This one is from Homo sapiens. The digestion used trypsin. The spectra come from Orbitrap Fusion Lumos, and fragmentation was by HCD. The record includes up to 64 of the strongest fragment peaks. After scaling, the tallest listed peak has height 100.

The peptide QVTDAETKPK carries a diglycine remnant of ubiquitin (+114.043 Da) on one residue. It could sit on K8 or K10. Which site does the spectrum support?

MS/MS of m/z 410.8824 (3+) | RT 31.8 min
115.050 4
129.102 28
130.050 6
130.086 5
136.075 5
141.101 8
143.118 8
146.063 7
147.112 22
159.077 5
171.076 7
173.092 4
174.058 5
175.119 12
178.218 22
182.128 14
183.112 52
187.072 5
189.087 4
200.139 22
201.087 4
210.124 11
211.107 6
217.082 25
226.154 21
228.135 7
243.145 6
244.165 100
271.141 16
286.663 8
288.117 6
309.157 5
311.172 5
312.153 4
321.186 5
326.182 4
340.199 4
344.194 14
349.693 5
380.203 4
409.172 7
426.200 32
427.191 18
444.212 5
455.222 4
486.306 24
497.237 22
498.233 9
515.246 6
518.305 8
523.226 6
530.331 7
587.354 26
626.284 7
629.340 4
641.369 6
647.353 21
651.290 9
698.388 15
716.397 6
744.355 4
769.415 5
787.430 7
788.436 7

Modification site K8, peptide QVTDAETK(gg)PK. Checked against y1 at 147.112 and y2 at 244.165: K8 fits, no fit for K10.

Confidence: 0.99
Ions assigned:
147.112 y1 +K
244.165 y2 +P
486.306 y3 +K(gg)
587.354 y4 +T
716.397 y5 +E
787.430 y6 +A
228.135 b2 +QV
444.212 b4 +TD
515.246 b5 +A
129.102 y1-H2O
130.086 y1-NH3
226.154 y2-H2O
698.388 y5-H2O
349.693 y5-H2O²⁺
769.415 y6-H2O
210.124 b2-H2O
211.107 b2-NH3
311.172 b3-H2O
312.153 b3-NH3
426.200 b4-H2O
427.191 b4-NH3
497.237 b5-H2O
626.284 b6-H2O
200.139 a2
159.077 internal DA-CO
173.092 internal AE-CO
187.072 internal DA
189.087 internal TD-CO
201.087 internal AE
217.082 internal TD
288.117 internal TDA
326.182 internal TK(gg)-H2O
340.199 internal K(gg)P
344.194 internal TK(gg)